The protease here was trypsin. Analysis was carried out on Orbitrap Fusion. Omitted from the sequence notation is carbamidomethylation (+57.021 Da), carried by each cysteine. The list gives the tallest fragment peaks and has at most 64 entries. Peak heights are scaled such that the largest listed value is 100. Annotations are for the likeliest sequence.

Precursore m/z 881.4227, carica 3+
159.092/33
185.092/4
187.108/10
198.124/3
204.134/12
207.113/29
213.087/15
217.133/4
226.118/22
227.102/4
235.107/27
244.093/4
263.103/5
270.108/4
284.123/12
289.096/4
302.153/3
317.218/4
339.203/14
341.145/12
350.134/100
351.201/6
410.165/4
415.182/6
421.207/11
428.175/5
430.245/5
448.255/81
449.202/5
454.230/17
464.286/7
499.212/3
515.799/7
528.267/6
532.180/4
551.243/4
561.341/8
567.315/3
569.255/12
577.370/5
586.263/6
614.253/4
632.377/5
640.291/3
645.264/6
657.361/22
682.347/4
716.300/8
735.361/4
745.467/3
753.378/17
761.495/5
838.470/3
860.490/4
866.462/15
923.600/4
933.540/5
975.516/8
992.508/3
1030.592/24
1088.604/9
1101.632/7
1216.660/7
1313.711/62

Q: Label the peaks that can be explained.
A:
y3: 317.218
y4: 464.286
y5: 577.370
y7: 761.495
y9: 933.540
y10: 1030.592
y10 2+: 515.799
y11: 1101.632
y12: 1216.660
y13: 1313.711
y13 2+: 657.361
b3: 244.093
b5: 532.180
b6: 645.264
b7: 716.300
y8-NH3 2+: 430.245
int(APG): 226.118
int(PGD): 270.108
int(PDA): 284.123
int(AGC): 289.096
int(PEN): 341.145
int(PENS): 428.175
int(PGDAI): 454.230
int(PGDAII): 567.315
int(PENSW): 614.253
imm(W): 159.092

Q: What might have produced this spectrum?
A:
1) DAGCQIAPENSWPDAPGDAIIFGLK, 0.98
Further peaks fit a co-eluting peptide: SFDVPQIDDLAIPFGK (2+), giving y2 204.134, b2 235.107, b3 350.134, y3 351.201, y4 448.255, b4 449.202, y5 561.341, y6 632.377, y8 860.490, y9 975.516, y10 1088.604